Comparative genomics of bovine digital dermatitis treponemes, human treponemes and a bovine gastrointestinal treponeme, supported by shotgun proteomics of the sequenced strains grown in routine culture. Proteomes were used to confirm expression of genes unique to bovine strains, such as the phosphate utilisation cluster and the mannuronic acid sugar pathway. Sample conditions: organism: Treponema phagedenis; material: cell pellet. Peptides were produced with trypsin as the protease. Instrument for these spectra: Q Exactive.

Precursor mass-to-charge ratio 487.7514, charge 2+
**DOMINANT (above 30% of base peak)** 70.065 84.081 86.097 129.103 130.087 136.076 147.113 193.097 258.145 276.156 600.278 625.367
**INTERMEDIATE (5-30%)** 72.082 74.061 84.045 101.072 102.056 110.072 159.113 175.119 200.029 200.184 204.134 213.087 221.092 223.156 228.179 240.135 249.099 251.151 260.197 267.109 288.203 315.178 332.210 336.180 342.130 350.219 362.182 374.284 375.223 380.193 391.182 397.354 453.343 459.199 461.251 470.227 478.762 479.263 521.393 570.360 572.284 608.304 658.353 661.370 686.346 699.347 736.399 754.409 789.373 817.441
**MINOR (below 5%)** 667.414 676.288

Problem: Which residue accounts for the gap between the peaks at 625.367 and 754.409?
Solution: The peaks are 129.042 apart, matching glutamate (E) with residue mass 129.043.

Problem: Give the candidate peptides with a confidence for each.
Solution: GYEHLVEK - 99%

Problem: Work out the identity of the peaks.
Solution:
V immonium	72.082
E-H2O immonium	84.045
K-NH3 immonium	84.081
L/I immonium	86.097
E immonium	102.056
H immonium	110.072
y1-H2O	129.103
y1-NH3	130.087
Y immonium	136.076
y1	147.113
a2	193.097
b2	221.092
internal-HL-CO	223.156
internal-EH-H2O	249.099
internal-HL	251.151
y2-H2O	258.145
internal-EH	267.109
y2	276.156
internal-HLV	350.219
internal-EHL-H2O	362.182
y3	375.223
internal-EHL	380.193
internal-EHLV	479.263
a5	572.284
b5	600.278
y5	625.367
b6	699.347
y6-H2O	736.399
y6	754.409

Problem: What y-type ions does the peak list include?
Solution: y1, y2, y3, y5 and y6.

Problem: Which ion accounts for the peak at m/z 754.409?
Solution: m/z 754.409: y6, the last 6 residues (EHLVEK), charge 1+.

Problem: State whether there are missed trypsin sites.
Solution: There are none.

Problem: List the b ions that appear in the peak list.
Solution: b2, b5 and b6.